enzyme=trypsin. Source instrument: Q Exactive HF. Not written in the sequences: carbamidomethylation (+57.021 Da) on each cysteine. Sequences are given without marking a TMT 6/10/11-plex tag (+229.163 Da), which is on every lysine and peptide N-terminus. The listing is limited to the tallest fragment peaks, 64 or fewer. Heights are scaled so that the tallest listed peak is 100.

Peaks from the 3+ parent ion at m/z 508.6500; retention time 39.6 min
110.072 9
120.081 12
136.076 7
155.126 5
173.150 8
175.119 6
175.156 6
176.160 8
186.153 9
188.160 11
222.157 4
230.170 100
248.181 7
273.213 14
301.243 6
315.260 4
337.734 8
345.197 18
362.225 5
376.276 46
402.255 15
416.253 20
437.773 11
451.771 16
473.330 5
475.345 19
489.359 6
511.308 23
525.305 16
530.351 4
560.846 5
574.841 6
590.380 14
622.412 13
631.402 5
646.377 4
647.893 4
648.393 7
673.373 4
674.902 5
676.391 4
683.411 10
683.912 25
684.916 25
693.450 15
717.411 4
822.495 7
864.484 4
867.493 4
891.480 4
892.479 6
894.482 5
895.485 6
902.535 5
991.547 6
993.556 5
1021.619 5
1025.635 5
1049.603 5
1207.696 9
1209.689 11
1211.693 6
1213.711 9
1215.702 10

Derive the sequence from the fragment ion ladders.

Neutral precursor mass: 1522.928 Da, from m/z 508.6500 at charge 3+.

The y series is read from the C-terminus and starts from water plus a proton (19.018):
y1 376.276: +357.258 = K(+229.16)
y2 475.345: +99.069 = V
y3 622.412: +147.067 = F
y4 693.450: +71.038 = A
y5 822.495: +129.045 = E
Subtract the last y ion from the whole peptide (MH+): 701.44 = a gap consistent with D + K(+229.16), after taking off the terminal +229.16

b series, read from the N-terminus, starting from a proton (1.007):
b1 345.197: +344.190 = D with the terminal +229.16
b ion 902.535: +557.338 = a gap, left open
b ion 1049.603: +147.068 = F
From the last b ion to the whole peptide (MH+, less water): 456.32 = a gap consistent with K(+229.16) + V

b 345.197 plus y 822.495 differs from the neutral mass plus two protons by 357.25 = K(+229.16)

For the matched peptide, DKEAFVK, the calculated mass is 1522.933 Da.

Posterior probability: 90%
Peak labels:
120.08  F immonium
230.17  whole tag
345.20  b1
376.28  y1
416.25  b3++
451.77  b4++
475.35  y2
525.31  b5++
574.84  b6++
590.38  y6++
622.41  y3
693.45  y4
822.50  y5
902.54  b4
1049.60  b5